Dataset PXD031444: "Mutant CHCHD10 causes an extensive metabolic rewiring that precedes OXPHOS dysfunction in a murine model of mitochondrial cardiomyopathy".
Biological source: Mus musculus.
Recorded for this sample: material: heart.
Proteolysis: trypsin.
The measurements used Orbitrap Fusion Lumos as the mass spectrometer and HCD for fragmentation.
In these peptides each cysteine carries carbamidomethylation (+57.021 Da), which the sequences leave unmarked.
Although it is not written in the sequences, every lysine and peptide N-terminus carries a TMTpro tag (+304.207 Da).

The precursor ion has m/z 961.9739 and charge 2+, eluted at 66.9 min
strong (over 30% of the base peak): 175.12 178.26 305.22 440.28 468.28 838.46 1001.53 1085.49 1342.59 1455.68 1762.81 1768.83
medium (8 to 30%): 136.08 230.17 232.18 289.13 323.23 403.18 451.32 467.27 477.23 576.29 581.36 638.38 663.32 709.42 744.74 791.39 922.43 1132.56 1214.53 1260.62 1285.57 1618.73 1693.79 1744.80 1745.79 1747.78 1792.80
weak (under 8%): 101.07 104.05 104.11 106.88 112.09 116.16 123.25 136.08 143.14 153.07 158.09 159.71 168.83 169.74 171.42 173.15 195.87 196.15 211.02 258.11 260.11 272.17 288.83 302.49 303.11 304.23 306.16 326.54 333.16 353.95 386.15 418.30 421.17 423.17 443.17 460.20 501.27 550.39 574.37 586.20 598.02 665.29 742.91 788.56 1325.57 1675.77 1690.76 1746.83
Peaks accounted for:
  175.12 y_1
  306.16 y_2
  477.23 y_4
  576.29 y_5
  663.32 y_6
  791.39 y_7
  922.43 y_8
  1085.49 y_9
  1214.53 y_10
  1285.57 y_11
  1342.59 y_12
  1455.68 y_13
  468.28 b_1
  581.36 b_2
  638.38 b_3
  709.42 b_4
  838.46 b_5
  1001.53 b_6
  1132.56 b_7
  1260.62 b_8
  158.09 y_1-NH3
  289.13 y_2-NH3
  403.18 y_3-NH3
  460.20 y_4-NH3
  1325.57 y_12-NH3
  440.28 a_1
  258.11 internal GAE
  260.11 internal MQ
  303.11 internal GNM
  421.17 internal GAEY
  423.17 internal YMQ
  101.07 Q immonium
  104.05 M immonium
  112.09 R-NH3 immonium
  136.08 Y immonium
  305.22 intact tag
First choice: YLGAEYMQSVGNMR
Certainty: high
Modifications: only the fixed ones; Calculated mass: 1921.9351 Da; Bond coverage: 12 of 13; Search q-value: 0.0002; Protein's organism: Mus musculus; Neutral mass: 1921.933 Da